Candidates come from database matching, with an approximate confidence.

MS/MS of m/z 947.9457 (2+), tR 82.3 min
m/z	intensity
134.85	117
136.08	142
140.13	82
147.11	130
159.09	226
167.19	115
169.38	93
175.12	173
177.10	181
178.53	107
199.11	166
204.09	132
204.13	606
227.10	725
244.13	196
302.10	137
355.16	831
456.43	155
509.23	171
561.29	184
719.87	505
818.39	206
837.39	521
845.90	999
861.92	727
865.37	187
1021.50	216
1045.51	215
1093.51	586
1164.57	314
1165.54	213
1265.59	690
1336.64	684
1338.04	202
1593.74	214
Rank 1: GFPEQATAFQEQEIDGK
Conf.: 0.99
Could also be: -
Precursor error: +1.3 ppm | Matched intensity: 62% | Cleavages seen: 9 of 16 | Protein match: Sterile alpha motif domain-containing protein 1 (SAMD1, Q6SPF0) | Protein positions: 475-491 | Taxon: Homo sapiens | Observed mass: 1893.877 Da | Residues whose order the peaks leave open: G1-F2, E4-Q5, T7-A8, F9-Q10, E11-Q12, E13-D15
Ions assigned: 147.11: y(1) +K, 204.13: y(2) +G, 561.29: y(5) +EID, 818.39: y(7) +EQ, 1093.51: y(9) +FQ, 1265.59: y(11) +TA, 1336.64: y(12) +A, 1593.74: y(14) +EQ, 845.90: y(15)^2 +P, 837.39: y(15)-17^2, 177.10: a(2), 199.11: int. PE-28, 227.10: int. PE, 244.13: int. ATA, 355.16: int. PEQ

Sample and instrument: The material is from Homo sapiens. Recorded for this sample: strain: K562; treatment: none (nuclear proteome); extract: nuclear extract, FASP digest; method: label-free, SAX fractionation; fraction: SAX pH 4. The peptide ions were fragmented by HCD.